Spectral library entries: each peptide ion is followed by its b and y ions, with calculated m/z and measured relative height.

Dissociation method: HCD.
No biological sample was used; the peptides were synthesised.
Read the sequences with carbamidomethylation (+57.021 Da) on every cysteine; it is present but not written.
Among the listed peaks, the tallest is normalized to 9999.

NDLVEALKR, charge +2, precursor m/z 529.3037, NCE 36
* 616.378 [9999] "y5+"
* 715.446 [9398] "y6+"
* 230.077 [7299] "b2+"
* 343.161 [4499] "b3+"
* 487.335 [3601] "y4+"
* 175.119 [2500] "y1+"
* 828.530 [2500] "y7+"
* 416.298 [900] "y3+"
* 943.557 [700] "y8+"
* 303.214 [500] "y2+"
* 358.227 [500] "y6++"
* 414.769 [500] "y7++"
* 472.282 [500] "y8++"
* 308.692 [200] "y5++"
* 442.230 [200] "b4+"

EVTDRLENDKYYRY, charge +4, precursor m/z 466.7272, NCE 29
* 545.930 [9999] "y12+++"
* 512.248 [3000] "y11+++"
* 664.309 [1700] "y4+"
* 501.246 [1100] "y3+"
* 473.905 [800] "y10+++"
* 511.241 [600] "y7++"
* 396.706 [500] "y5++"
* 578.953 [400] "y13+++"
* 575.762 [300] "y8++"
* 332.658 [200] "y4++"
* 338.182 [200] "y2+"
* 454.219 [200] "y6++"
* 632.304 [200] "y9++"
* 182.081 [100] "y1+"
* 792.404 [100] "y5+"

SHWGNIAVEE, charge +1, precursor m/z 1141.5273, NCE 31
* 225.098 [9999] "b2+"
* 695.326 [9398] "b6+"
* 766.363 [8300] "b7+"
* 582.242 [8197] "b5+"
* 411.178 [8100] "b3+"
* 865.432 [4499] "b8+"
* 468.199 [2400] "b4+"
* 994.474 [2300] "b9+"
* 917.436 [600] "y8+"
* 1054.495 [500] "y9+"
* 277.103 [200] "y2+"
* 376.171 [200] "y3+"
* 447.209 [200] "y4+"

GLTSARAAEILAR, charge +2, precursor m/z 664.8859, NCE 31
* 175.119 [9999] "y1+"
* 857.448 [5898] "b9+"
* 472.324 [5297] "y4+"
* 743.441 [3899] "y7+"
* 1154.653 [3701] "b12+"
* 970.532 [3300] "b10+"
* 1083.616 [2600] "b11+"
* 672.404 [2300] "y6+"
* 657.368 [1700] "b7+"
* 586.331 [1400] "b6+"
* 171.113 [1300] "b2+"
* 272.160 [1200] "b3+"
* 246.156 [1100] "y2+"
* 485.769 [1100] "b10++"
* 636.375 [1000] "y12++"
* 359.240 [900] "y3+"
* 601.367 [900] "y5+"
* 529.309 [600] "y10++"
* 579.833 [500] "y11++"
* 429.227 [400] "b9++"
* 728.405 [400] "b8+"
* 450.275 [300] "y8++"
* 542.311 [300] "b11++"

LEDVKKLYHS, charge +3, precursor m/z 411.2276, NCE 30
* 559.796 [9999] "y9++"
* 495.274 [6069] "y8++"
* 437.761 [5712] "y7++"
* 243.109 [3928] "y2+"
* 647.351 [3750] "y5+"
* 388.227 [2500] "y6++"
* 519.256 [2322] "y4+"
* 243.134 [2142] "b2+"
* 106.050 [1786] "y1+"
* 775.446 [1786] "y6+"
* 406.172 [1608] "y3+"
* 358.161 [1428] "b3+"
* 324.179 [357] "y5++"
* 713.419 [357] "b6+"
* 874.515 [179] "y7+"

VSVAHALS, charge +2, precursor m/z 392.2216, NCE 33
* 110.071 [9999] "immonium H"
* 427.230 [7406] "y4+"
* 684.367 [7221] "y7+"
* 187.108 [5742] "b2+"
* 498.267 [4074] "y5+"
* 106.050 [2778] "y1+"
* 597.336 [2778] "y6+"
* 565.309 [2593] "b6+"
* 494.272 [2221] "b5+"
* 247.640 [1482] "b5++"
* 283.158 [926] "b6++"
* 219.134 [555] "y2+"
* 286.176 [185] "b3+"

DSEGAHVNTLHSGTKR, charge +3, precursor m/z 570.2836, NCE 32
* 548.315 [9999] "y5+"
* 343.191 [6191] "y6++"
* 685.374 [6191] "y6+"
* 689.371 [6191] "y13++"
* 625.342 [5712] "y11++"
* 556.812 [3095] "y10++"
* 175.119 [2856] "y1+"
* 753.892 [2619] "y14++"
* 461.283 [2380] "y4+"
* 203.066 [2142] "b2+"
* 507.278 [1666] "y9++"
* 911.385 [1666] "b9+"
* 581.268 [1428] "b11++"
* 660.860 [1428] "y12++"
* 1013.549 [1428] "y9+"
* 1024.469 [1428] "b10+"
* 597.226 [1190] "b6+"
* 389.130 [952] "b4+"
* 456.196 [714] "b9++"
* 696.295 [714] "b7+"
* 810.338 [714] "b8+"
* 399.733 [476] "y7++"
* 450.257 [476] "y8++"
* 460.167 [476] "b5+"
* 624.784 [476] "b12++"
* 798.458 [476] "y7+"
* 899.506 [476] "y8+"
* 1112.617 [476] "y10+"
* 332.109 [238] "b3+"
* 767.866 [238] "b15++"

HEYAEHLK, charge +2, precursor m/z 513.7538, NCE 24
* 760.399 [9999] "y6+"
* 267.109 [9701] "b2+"
* 889.441 [8500] "y7+"
* 384.159 [8100] "b6++"
* 440.701 [5297] "b7++"
* 880.395 [3200] "b7+"
* 767.311 [3100] "b6+"
* 260.197 [2900] "y2+"
* 147.113 [2300] "y1+"
* 630.252 [2300] "b5+"
* 397.256 [1800] "y3+"
* 430.172 [1300] "b3+"
* 597.336 [1200] "y5+"
* 501.209 [800] "b4+"
* 526.298 [800] "y4+"
* 445.224 [700] "y7++"